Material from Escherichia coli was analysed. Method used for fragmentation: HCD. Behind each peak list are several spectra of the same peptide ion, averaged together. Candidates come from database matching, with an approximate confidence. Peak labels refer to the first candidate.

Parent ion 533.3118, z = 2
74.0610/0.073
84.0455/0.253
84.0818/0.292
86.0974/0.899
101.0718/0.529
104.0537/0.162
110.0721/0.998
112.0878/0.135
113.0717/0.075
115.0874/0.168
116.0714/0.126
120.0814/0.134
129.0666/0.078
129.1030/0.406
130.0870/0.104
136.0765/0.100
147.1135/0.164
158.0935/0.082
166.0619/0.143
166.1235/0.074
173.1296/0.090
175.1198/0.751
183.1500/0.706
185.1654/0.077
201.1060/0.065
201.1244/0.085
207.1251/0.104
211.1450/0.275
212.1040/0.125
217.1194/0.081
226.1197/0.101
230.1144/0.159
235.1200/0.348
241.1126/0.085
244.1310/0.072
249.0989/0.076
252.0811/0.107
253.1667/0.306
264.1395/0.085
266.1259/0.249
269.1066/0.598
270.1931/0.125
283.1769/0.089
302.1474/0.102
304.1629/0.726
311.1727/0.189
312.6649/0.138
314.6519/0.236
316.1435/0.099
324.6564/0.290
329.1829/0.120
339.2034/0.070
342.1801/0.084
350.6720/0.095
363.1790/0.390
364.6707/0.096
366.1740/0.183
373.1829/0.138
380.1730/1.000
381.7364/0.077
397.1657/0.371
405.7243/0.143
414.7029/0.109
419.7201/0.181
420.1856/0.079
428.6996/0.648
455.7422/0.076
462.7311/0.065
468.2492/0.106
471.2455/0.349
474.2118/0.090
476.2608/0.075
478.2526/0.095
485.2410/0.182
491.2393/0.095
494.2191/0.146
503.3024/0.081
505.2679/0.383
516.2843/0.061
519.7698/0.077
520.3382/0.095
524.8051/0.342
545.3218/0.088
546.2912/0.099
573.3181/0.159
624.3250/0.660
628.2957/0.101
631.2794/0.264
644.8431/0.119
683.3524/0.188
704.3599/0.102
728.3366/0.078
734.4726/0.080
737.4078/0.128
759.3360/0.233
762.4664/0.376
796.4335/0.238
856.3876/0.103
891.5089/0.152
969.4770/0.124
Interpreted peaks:
| m/z | ion |
|---|---|
| 84.0455 | E-H2O immonium |
| 86.0974 | L/I immonium |
| 110.0721 | H immonium |
| 112.0878 | R-NH3 immonium |
| 158.0935 | y1-NH3 |
| 175.1198 | y1 |
| 253.1667 | b2-NH3 |
| 270.1931 | b2 |
| 304.1629 | y2 |
| 342.1801 | y5++ |
| 381.7364 | b6++ |
| 520.3382 | b4 |
| 524.8051 | prec-NH3++ |
| 546.2912 | y4 |
| 683.3524 | y5 |
| 734.4726 | a6 |
| 762.4664 | b6 |
| 796.4335 | y6 |
| 891.5089 | b7 |
Proposed peptide: IRIHIEER (99%)
Molecular formula: C46H80N16O13; Calculated mass: 1064.6091 Da; Explained intensity: 29%; From protein: Elongation factor P-like protein (yeiP, P0A6N8); Protein positions: 176-183; Species: Escherichia coli; Order taken from the database: I1-R2, I5-E6